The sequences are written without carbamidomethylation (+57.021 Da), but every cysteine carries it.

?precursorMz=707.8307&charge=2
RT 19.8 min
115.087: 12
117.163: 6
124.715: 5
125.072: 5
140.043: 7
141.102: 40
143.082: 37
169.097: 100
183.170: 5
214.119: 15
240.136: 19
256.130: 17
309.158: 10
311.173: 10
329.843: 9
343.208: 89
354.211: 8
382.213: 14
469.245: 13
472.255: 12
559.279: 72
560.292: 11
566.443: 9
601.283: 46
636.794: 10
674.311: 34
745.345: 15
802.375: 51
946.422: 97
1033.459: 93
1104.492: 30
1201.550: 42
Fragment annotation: 343.21 [y(3)] | 472.26 [y(4)] | 559.28 [y(5)] | 674.31 [y(6)] | 745.35 [y(7)] | 802.38 [y(8)] | 946.42 [y(10)] | 1033.46 [y(11)] | 1104.49 [y(12)] | 1201.55 [y(13)] | 601.28 [y(13) 2+] | 636.79 [y(14) 2+] | 143.08 [b(2)] | 214.12 [b(3)] | 311.17 [b(4)] | 382.21 [b(5)] | 469.25 [b(6)] | 125.07 [b(2)-H2O] | 115.09 [a(2)] | 141.10 [internal AP-CO] | 169.10 [internal AP] | 240.14 [internal AAP] | 256.13 [internal PAS]
Peptide matches:
- AAAPASGSGADSEPAR	99%
Monoisotopic mass: 1413.6484 Da; Explained intensity: 93%; Bonds covered: 11 of 15; Organism: Homo sapiens; Measured neutral mass: 1413.647 Da; Stretches of unproven order: G7-S8, P14-R16

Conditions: The sample originates from Homo sapiens. Fragmentation was done with HCD.